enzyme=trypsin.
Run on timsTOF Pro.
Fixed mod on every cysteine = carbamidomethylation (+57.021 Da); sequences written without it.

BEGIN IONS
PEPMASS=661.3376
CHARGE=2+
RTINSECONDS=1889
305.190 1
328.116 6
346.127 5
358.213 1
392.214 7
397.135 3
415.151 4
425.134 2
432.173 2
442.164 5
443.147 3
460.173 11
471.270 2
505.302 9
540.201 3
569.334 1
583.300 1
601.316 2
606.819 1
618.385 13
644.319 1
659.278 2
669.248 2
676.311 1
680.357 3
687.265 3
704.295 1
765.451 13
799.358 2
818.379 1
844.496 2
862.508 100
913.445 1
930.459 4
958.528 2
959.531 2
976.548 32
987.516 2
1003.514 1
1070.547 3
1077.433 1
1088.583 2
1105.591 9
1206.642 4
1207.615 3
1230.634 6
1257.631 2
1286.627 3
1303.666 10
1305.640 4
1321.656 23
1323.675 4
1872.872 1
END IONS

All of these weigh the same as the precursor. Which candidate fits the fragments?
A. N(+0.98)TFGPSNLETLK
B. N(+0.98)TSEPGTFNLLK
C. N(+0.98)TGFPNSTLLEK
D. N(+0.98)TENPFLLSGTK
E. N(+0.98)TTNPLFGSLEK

D - N(+0.98)TENPFLLSGTK.

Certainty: 0.98
Ions assigned: 392.214 = y4, 505.302 = y5, 618.385 = y6, 765.451 = y7, 862.508 = y8, 976.548 = y9, 1105.591 = y10, 1206.642 = y11, 346.127 = b3, 460.173 = b4, 704.295 = b6, 930.459 = b8, 844.496 = y8-H2O, 958.528 = y9-H2O, 959.531 = y9-NH3, 1088.583 = y10-NH3, 328.116 = b3-H2O, 442.164 = b4-H2O, 443.147 = b4-NH3, 540.201 = b5-NH3, 687.265 = b6-NH3, 799.358 = b7-H2O, 913.445 = b8-NH3, 432.173 = a4, 358.213 = internal-PFL